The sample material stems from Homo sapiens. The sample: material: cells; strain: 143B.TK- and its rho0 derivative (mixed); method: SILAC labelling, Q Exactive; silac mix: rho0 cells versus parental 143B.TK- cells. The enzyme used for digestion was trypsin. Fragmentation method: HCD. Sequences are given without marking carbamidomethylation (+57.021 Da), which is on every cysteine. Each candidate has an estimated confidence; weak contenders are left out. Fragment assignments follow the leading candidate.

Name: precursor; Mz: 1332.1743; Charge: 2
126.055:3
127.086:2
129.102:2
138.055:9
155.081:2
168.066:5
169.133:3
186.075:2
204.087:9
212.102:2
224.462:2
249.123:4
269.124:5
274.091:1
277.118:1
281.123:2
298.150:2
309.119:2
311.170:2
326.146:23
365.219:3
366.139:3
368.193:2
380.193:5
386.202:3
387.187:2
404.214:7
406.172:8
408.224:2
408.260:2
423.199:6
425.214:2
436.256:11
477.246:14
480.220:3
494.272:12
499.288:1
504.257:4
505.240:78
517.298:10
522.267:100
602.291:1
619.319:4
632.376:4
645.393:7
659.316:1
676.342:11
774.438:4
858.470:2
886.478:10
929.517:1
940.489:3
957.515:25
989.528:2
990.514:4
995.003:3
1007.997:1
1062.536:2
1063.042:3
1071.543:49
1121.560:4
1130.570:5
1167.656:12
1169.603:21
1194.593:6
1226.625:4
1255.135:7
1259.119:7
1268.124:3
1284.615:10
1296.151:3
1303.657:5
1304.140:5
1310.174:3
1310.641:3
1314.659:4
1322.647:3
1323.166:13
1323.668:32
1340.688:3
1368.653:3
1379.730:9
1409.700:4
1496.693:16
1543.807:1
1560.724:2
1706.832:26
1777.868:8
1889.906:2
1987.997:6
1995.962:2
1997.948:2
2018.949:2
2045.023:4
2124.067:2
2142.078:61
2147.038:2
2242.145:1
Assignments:
mz,ion
404.214,y3
517.298,y4
645.393,y5
774.438,y6
990.514,y8
1121.560,y9
1284.615,y10
1496.693,y12
1706.832,y14
1777.868,y15
1987.997,y17
2045.023,y18
2142.078,y19
1071.543,y19²⁺
1169.603,y21²⁺
1226.625,y22²⁺
1255.135,y23²⁺
1303.657,y24²⁺
155.081,b2
212.102,b3
326.146,b4
423.199,b5
522.267,b6
619.319,b7
676.342,b8
886.478,b10
957.515,b11
1167.656,b13
1379.730,b15
1889.906,b19
2018.949,b20
2147.038,b21
1130.570,b22²⁺
1194.593,b23²⁺
1259.119,b24²⁺
129.102,y1-H2O
386.202,y3-H2O
387.187,y3-NH3
499.288,y4-H2O
2124.067,y19-H2O
1062.536,y19-H2O²⁺
309.119,b4-NH3
406.172,b5-NH3
504.257,b6-H2O
505.240,b6-NH3
602.291,b7-NH3
659.316,b8-NH3
940.489,b11-NH3
127.086,a2
298.150,a4
494.272,a6
929.517,a11
1323.166,precursor-H2O²⁺
1323.668,precursor-NH3²⁺
269.124,int(PGN)
311.170,int(NPV)
365.219,int(PGPL)
368.193,int(GNPV)
408.224,int(NPVP)
436.256,int(PGPLA)
1063.042,y19-H2O²⁺ M+1
Matches:
1. GPGNPVPGPLAPLPDYMSEEKLQEK (prob. 99%)
Elemental formula: C119H187N29O38S
Monoisotopic mass: 2662.3313 Da
Mass error: +1.0 ppm
Matched intensity: 85%
Cleavages seen: 20 of 24
Protein: Pre-mRNA-processing-splicing factor 8 (PRPF8, Q6P2Q9)
Protein positions: 9-33
Taxon: Homo sapiens
Order not fixed by the main ion series: P9-L10, P12-L13, P14-D15, S18-E19